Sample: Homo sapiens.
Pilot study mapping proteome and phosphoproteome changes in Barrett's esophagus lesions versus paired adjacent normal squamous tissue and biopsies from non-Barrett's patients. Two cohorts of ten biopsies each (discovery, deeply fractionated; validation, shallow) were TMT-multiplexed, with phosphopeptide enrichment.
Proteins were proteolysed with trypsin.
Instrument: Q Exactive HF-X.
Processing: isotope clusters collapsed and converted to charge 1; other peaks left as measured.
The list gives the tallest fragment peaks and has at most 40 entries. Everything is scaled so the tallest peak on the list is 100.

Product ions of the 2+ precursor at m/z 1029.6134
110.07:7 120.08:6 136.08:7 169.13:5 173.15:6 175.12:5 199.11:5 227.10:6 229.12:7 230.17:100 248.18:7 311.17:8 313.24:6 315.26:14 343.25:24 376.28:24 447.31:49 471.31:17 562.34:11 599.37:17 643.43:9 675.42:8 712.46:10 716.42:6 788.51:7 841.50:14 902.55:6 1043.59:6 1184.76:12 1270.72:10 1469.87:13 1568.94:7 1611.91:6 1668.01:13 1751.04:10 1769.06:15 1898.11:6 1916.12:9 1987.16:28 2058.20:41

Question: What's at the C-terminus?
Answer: Lysine, i.e. K.

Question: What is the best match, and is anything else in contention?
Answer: {"[+229.1629]-IQQIETTLNILDAK[+229.1629]": 0.99}

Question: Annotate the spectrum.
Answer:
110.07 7 unknown
120.08 6 unknown
136.08 7 unknown
169.13 5 unknown
173.15 6 unknown
175.12 5 unknown
199.11 5 unknown
227.10 6 unknown
229.12 7 unknown
230.17 100 tag ion
248.18 7 unknown
311.17 8 unknown
313.24 6 unknown
315.26 14 a1
343.25 24 b1
376.28 24 y1
447.31 49 y2
471.31 17 b2
562.34 11 y3
599.37 17 b3
643.43 9 unknown
675.42 8 y4
712.46 10 b4
716.42 6 unknown
788.51 7 y5
841.50 14 b5
902.55 6 y6
1043.59 6 b7
1184.76 12 unknown
1270.72 10 b9
1469.87 13 unknown
1568.94 7 unknown
1611.91 6 b12
1668.01 13 unknown
1751.04 10 unknown
1769.06 15 unknown
1898.11 6 unknown
1916.12 9 unknown
1987.16 28 unknown
2058.20 41 unknown

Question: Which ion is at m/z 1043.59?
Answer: The ion b7 gives the peak at m/z 1043.59; it corresponds to the first 7 residues (IQQIETT), charge 1+.

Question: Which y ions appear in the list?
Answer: y1, y2, y3, y4, y5 and y6.

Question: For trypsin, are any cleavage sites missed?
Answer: Count: 0.